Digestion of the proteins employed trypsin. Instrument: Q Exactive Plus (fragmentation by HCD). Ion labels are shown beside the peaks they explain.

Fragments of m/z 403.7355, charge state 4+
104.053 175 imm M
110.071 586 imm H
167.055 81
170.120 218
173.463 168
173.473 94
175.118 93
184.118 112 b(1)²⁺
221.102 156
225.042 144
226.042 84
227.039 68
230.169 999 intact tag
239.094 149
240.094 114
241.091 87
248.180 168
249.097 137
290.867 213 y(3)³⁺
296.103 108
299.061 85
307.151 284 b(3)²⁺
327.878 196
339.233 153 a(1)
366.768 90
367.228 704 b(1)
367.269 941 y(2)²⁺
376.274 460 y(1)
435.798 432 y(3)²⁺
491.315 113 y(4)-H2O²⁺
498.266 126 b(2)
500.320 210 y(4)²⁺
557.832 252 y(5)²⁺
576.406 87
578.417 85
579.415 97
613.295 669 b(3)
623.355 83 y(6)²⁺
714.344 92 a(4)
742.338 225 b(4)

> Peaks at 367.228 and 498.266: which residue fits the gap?
gap=131.038; residue=methionine (M); residue mass=131.040

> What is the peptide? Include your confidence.
1) (tmt)-HMDEHK(tmt)K(tmt) (99%)

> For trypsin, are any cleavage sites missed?
The chain stayed uncut after K6, which makes 1.